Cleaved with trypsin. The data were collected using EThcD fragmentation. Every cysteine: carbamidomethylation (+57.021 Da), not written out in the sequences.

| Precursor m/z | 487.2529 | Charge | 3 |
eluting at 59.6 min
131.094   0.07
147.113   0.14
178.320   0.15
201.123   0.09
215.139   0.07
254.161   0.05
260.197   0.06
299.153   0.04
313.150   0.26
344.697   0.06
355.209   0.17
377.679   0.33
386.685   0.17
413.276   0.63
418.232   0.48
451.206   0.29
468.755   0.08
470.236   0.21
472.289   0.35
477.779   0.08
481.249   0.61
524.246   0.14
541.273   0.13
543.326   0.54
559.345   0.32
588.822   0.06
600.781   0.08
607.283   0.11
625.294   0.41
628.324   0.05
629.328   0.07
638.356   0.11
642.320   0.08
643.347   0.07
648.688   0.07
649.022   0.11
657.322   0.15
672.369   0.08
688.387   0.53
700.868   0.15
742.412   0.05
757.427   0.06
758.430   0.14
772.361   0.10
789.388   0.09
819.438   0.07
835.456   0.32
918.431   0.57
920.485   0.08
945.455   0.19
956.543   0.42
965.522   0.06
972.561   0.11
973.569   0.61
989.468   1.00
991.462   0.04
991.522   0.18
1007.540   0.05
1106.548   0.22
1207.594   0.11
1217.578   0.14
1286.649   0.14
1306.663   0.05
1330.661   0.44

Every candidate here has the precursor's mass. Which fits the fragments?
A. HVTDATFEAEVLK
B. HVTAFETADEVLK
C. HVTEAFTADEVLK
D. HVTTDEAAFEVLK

A (HVTDATFEAEVLK).

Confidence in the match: 99%
Ion assignments: 131.09 z1, 147.11 y1, 201.12 int VT, 254.16 c2, 260.20 y2, 313.15 b6++, 344.70 y6++, 355.21 c3, 377.68 b7-H2O++, 386.69 b7++, 418.23 y7++, 451.21 b8++, 468.76 y8++, 470.24 c4, 472.29 z4, 481.25 precursor-H2O+++, 524.25 b5, 541.27 c5, 543.33 z5, 559.35 y5, 600.78 b11++, 607.28 b6-H2O, 625.29 b6, 642.32 c6, 657.32 b12++, 672.37 z6, 688.39 y6, 772.36 b7, 789.39 c7, 819.44 z7, 835.46 y7, 918.43 c8, 920.49 z8, 989.47 c9, 991.52 z9, 1007.54 y9, 1106.55 z10, 1207.59 z11, 1217.58 c11, 1306.66 z12, 1330.66 c12